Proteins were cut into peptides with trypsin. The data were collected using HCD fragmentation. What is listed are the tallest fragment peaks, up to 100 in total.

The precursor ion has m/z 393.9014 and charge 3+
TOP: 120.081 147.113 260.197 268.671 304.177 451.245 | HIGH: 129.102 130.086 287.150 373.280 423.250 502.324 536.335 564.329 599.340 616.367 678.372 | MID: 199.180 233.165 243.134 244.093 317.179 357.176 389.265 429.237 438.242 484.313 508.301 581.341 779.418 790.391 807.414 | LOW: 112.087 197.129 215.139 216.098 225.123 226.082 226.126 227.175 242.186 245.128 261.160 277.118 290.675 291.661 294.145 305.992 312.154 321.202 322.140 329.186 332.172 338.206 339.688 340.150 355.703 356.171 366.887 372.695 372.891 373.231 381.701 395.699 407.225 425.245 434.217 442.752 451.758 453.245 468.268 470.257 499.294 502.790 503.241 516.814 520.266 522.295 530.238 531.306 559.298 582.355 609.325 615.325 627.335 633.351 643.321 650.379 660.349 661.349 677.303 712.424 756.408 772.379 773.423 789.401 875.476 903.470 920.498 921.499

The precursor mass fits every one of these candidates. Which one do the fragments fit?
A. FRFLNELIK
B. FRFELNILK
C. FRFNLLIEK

FRFLNELIK, labeled A. A count of matched b and y ions gives 14 for A, 9 for B and 8 for C.

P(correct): 99%
Explained peaks: 112.087 = R-NH3 immonium, 120.081 = F immonium, 129.102 = y1-H2O, 130.086 = y1-NH3, 147.113 = y1, 199.180 = internal LI-CO, 215.139 = internal EL-CO, 216.098 = internal NE-CO, 225.123 = internal EL-H2O, 226.082 = internal NE-H2O, 226.126 = b3^2+, 227.175 = internal LI, 233.165 = internal FL-CO, 242.186 = y2-H2O, 243.134 = internal EL, 244.093 = internal NE, 260.197 = y2, 261.160 = internal FL, 287.150 = b2-NH3, 304.177 = b2, 339.688 = b5^2+, 357.176 = internal LNE, 373.280 = y3, 395.699 = b6-NH3^2+, 423.250 = a3, 434.217 = b3-NH3, 451.245 = b3, 470.257 = internal LNEL, 484.313 = y4-H2O, 502.324 = y4, 508.301 = y8-NH3^2+, 516.814 = y8^2+, 531.306 = internal RFLN, 536.335 = a4, 564.329 = b4, 599.340 = y5-NH3, 616.367 = y5, 650.379 = a5, 661.349 = b5-NH3, 678.372 = b5, 712.424 = y6-NH3, 779.418 = a6, 789.401 = b6-H2O, 790.391 = b6-NH3, 807.414 = b6, 903.470 = b7-NH3, 920.498 = b7, 921.499 = b7 13C